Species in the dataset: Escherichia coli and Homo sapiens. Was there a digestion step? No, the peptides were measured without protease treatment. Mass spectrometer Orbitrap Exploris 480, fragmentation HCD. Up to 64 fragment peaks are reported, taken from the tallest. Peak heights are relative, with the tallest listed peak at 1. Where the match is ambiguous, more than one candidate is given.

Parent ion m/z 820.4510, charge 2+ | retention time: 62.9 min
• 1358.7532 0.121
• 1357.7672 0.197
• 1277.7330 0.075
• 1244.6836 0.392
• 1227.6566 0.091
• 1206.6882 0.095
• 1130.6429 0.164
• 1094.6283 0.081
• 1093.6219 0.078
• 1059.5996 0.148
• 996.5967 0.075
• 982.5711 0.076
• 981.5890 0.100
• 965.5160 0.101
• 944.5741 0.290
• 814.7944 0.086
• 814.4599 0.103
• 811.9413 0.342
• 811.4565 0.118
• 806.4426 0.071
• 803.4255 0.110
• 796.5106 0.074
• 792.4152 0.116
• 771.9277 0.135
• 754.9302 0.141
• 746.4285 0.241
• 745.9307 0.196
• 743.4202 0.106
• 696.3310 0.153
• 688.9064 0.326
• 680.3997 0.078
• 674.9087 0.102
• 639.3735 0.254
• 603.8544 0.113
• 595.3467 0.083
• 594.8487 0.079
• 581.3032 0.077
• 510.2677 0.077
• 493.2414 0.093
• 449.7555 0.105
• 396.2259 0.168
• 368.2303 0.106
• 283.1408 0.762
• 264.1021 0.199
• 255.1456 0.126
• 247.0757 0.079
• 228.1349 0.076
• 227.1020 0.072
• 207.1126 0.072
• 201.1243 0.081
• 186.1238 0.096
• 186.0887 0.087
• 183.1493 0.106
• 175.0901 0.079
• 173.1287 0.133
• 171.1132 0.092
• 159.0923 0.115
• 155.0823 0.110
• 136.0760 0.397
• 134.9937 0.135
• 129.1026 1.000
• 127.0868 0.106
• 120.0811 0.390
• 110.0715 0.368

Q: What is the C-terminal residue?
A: Methionine (M).

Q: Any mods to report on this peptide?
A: Negative.

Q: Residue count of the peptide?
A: It has 15 residues.

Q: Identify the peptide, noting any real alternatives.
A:
- PGQLNADLRKLAVNM (prob. 99%)

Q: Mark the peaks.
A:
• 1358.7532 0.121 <unknown>
• 1357.7672 0.197 <y12>
• 1277.7330 0.075 <b12>
• 1244.6836 0.392 <y11>
• 1227.6566 0.091 <y11-NH3>
• 1206.6882 0.095 <b11>
• 1130.6429 0.164 <y10>
• 1094.6283 0.081 <b10 isotope>
• 1093.6219 0.078 <b10>
• 1059.5996 0.148 <y9>
• 996.5967 0.075 <unknown>
• 982.5711 0.076 <unknown>
• 981.5890 0.100 <unknown>
• 965.5160 0.101 <b9>
• 944.5741 0.290 <y8>
• 814.7944 0.086 <unknown>
• 814.4599 0.103 <y7-NH3>
• 811.9413 0.342 <p-NH3 2+>
• 811.4565 0.118 <p-H2O 2+>
• 806.4426 0.071 <unknown>
• 803.4255 0.110 <unknown>
• 796.5106 0.074 <unknown>
• 792.4152 0.116 <unknown>
• 771.9277 0.135 <y14 2+>
• 754.9302 0.141 <unknown>
• 746.4285 0.241 <b14 2+ isotope>
• 745.9307 0.196 <b14 2+>
• 743.4202 0.106 <y13 2+>
• 696.3310 0.153 <b7>
• 688.9064 0.326 <b13 2+>
• 680.3997 0.078 <b13-NH3 2+>
• 674.9087 0.102 <unknown>
• 639.3735 0.254 <b12 2+>
• 603.8544 0.113 <b11 2+>
• 595.3467 0.083 <b11-NH3 2+>
• 594.8487 0.079 <b11-H2O 2+>
• 581.3032 0.077 <b6>
• 510.2677 0.077 <b5>
• 493.2414 0.093 <b5-NH3>
• 449.7555 0.105 <unknown>
• 396.2259 0.168 <b4>
• 368.2303 0.106 <a4>
• 283.1408 0.762 <b3>
• 264.1021 0.199 <y2>
• 255.1456 0.126 <a3>
• 247.0757 0.079 <y2-NH3>
• 228.1349 0.076 <internal LN>
• 227.1020 0.072 <unknown>
• 207.1126 0.072 <unknown>
• 201.1243 0.081 <unknown>
• 186.1238 0.096 <unknown>
• 186.0887 0.087 <internal GQ>
• 183.1493 0.106 <unknown>
• 175.0901 0.079 <unknown>
• 173.1287 0.133 <unknown>
• 171.1132 0.092 <internal AV>
• 159.0923 0.115 <unknown>
• 155.0823 0.110 <b2>
• 136.0760 0.397 <unknown>
• 134.9937 0.135 <unknown>
• 129.1026 1.000 <unknown>
• 127.0868 0.106 <a2>
• 120.0811 0.390 <unknown>
• 110.0715 0.368 <unknown>

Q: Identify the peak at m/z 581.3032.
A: Peak at m/z 581.3032, assigned b6: the first 6 residues (PGQLNA), charge 1+.

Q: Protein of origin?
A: Tubulin beta-3 chain (TUBB3, Q13509, Homo sapiens), residues 243 to 257; it is shared, with other genes numbering 9.